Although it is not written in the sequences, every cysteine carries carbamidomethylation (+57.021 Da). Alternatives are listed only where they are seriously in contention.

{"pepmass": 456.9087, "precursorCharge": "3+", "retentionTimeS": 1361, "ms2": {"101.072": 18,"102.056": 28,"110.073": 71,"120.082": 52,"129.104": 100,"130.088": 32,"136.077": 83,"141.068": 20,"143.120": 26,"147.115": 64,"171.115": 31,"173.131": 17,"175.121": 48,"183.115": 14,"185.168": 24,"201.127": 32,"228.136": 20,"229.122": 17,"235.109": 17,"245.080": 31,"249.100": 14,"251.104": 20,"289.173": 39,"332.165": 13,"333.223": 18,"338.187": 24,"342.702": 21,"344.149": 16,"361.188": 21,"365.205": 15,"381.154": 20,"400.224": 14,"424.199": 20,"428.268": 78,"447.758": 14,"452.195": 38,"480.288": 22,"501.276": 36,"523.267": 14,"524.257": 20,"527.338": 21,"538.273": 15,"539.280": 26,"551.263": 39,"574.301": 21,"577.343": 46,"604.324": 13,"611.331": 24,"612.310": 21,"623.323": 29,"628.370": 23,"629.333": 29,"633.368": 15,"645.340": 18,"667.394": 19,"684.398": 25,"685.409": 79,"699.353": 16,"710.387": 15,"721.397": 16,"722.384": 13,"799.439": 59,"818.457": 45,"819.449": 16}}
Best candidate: ADQHVPGSPFSVK
Probability correct: 0.99
Lower-ranked matches: n/a
Modified residues: none
Molecular formula: C61H93N17O19
Monoisotopic mass: 1367.6834 Da
Mass error: +15.3 ppm
Share of listed intensity explained: 35%
Observed mass: 1367.704 Da
Cleavage: one end was not made by the enzyme
Residues the ladder does not order: A1-H4, G7-S8, F10-V12
Assignments: 129.10 = y1-H2O | 110.07 = imm H | 147.12 = y1 | 120.08 = imm F | 577.34 = y5 | 818.46 = y8 | 551.26 = b5 | 289.17 = y5++ | 452.20 = b4 | 130.09 = y1-NH3 | 480.29 = y4 | 424.20 = a4 | 381.15 = int DQH | 101.07 = imm Q | 721.40 = y7 | 523.27 = a5 | 332.17 = int SPF

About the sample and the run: The biological source of the sample is Homo sapiens. Conditions of this sample: strain: HK-2; material: cells. The protease here was trypsin. Instrument: Q Exactive; fragmentation: HCD.